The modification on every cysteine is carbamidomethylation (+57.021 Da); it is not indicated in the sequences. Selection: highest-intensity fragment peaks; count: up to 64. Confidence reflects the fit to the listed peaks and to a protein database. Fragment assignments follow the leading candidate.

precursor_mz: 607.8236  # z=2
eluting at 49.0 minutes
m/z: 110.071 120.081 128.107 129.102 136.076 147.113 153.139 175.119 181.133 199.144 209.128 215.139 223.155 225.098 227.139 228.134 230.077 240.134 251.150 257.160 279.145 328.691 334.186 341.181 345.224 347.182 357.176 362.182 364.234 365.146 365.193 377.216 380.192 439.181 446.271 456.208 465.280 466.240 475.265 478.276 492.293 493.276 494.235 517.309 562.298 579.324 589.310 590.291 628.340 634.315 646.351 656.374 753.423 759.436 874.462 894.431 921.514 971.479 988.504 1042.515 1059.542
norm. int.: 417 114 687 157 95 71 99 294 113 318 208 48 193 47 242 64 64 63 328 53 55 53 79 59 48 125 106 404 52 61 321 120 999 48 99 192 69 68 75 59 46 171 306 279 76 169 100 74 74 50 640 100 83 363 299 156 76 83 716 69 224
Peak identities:
175.119	y1
345.224	y3
446.271	y4
517.309	y5
646.351	y6
759.436	y7
874.462	y8
988.504	y9
1059.542	y10
227.139	b2
341.181	b3
456.208	b4
257.160	y2-NH3
628.340	y6-H2O
971.479	y9-NH3
1042.515	y10-NH3
209.128	b2-H2O
439.181	b4-NH3
128.107	a1
199.144	a2
230.077	internal ND
Sequence: [+42.0106]-LANDIEATAVR (confidence 99%)
Modified residues: acetylation on the N-terminus | Error: +2.0 ppm | Matched intensity: 46% | From protein: GDH/6PGL endoplasmic bifunctional protein (H6PD, O95479) | Observed mass: 1213.633 Da

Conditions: Organism of origin: Homo sapiens. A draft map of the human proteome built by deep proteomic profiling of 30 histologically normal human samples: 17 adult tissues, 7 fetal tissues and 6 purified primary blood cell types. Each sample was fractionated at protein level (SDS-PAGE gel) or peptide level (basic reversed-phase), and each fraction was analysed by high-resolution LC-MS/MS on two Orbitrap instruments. Recorded for this sample: clinical group: histologically normal; time: adult; material: testis; extract: SDS-PAGE gel protein fractionation; method: gel fractionation, LTQ Orbitrap Elite; fraction: 09. Protein digestion was performed with trypsin. Fragmented by HCD.